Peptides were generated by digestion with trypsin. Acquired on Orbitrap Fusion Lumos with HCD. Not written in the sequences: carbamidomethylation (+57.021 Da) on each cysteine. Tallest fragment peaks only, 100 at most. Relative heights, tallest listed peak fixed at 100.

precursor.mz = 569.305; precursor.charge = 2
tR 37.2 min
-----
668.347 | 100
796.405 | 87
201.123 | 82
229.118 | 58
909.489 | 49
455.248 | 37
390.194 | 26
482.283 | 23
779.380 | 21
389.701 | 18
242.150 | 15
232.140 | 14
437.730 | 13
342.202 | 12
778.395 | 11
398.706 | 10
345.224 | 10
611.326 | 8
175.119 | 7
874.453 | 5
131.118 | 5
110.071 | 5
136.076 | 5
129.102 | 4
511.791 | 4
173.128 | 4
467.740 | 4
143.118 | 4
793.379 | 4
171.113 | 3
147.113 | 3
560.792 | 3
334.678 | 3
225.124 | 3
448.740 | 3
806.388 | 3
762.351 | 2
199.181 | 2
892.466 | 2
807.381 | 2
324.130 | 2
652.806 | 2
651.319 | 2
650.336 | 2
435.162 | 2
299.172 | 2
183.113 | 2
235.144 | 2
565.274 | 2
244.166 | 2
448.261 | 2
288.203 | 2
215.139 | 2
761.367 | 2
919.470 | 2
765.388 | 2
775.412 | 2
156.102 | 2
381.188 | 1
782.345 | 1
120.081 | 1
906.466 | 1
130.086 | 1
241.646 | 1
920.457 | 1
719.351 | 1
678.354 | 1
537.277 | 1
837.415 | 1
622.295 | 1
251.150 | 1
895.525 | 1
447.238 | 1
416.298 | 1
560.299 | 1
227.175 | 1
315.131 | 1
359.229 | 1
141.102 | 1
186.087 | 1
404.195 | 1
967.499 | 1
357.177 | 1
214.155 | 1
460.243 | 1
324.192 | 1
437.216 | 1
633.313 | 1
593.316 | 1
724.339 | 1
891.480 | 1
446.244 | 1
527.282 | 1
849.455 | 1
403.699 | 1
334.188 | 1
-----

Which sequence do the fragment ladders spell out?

The precursor appears at m/z 569.305 with charge 2+; its neutral mass is 1136.595 Da.

The y ladder begins at 19.018 (water plus a proton) and is read from the C-terminus:
y1 175.119: +156.101 = R
y2 232.140: +57.021 = G
y3 345.224: +113.084 = L/I
y4 482.283: +137.059 = H
y5 611.326: +129.043 = E
y6 668.347: +57.021 = G
y7 796.405: +128.058 = Q
y8 909.489: +113.084 = L/I
Interval from the last y ion to the full peptide (MH+): 228.11 = possibly D + L/I, or E + V

From a start of one proton (1.007), the b ions read from the N-terminal end:
b2 229.118: +228.111 = possibly D + L/I, or E + V, or M + P
b3 342.202: +113.084 = L/I
b5 527.282: +185.080 = possibly A + N, or G + Q
b7 793.379: +266.097 = possibly E + H
b8 906.466: +113.087 = L/I
MH+ less water exceeds the last b ion by 213.13, corresponding to possibly G + R, or N + V

These steps get as far as {228.111}LQGEHLGR, leaving the gaps open. Mass does not tell L from I, so L stands for either.

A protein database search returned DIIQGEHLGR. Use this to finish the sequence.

The gap of 228.111 is DI, calculated 228.111.
Whole peptide: calculated 1136.594 Da, measured 1136.595.

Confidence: confident, 99%
Fragment assignments: 110.07 [imm(H)], 143.12 [internal-LG-CO], 171.11 [internal-LG], 175.12 [y1], 186.09 [internal-QG], 199.18 [internal-II-CO], 201.12 [a2], 214.16 [internal-IQ-CO], 227.18 [internal-II], 229.12 [b2], 232.14 [y2], 242.15 [internal-IQ], 251.15 [internal-HL], 299.17 [internal-IQG], 315.13 [internal-QGE], 324.13 [internal-GEH], 324.19 [b3-H2O], 334.68 [y6 2+], 342.20 [b3], 345.22 [y3], 389.70 [y7-H2O 2+], 390.19 [y7-NH3 2+], 398.71 [y7 2+], 437.22 [internal-GEHL], 446.24 [y8-H2O 2+], 455.25 [y8 2+], 482.28 [y4], 511.79 [y9 2+], 527.28 [b5], 560.30 [parent-H2O 2+], 560.79 [parent-NH3 2+], 593.32 [y5-H2O], 611.33 [y5], 650.34 [y6-H2O], 651.32 [y6-NH3], 668.35 [y6], 765.39 [a7], 778.40 [y7-H2O], 779.38 [y7-NH3], 793.38 [b7], 796.41 [y7], 891.48 [y8-H2O], 892.47 [y8-NH3], 906.47 [b8], 909.49 [y8]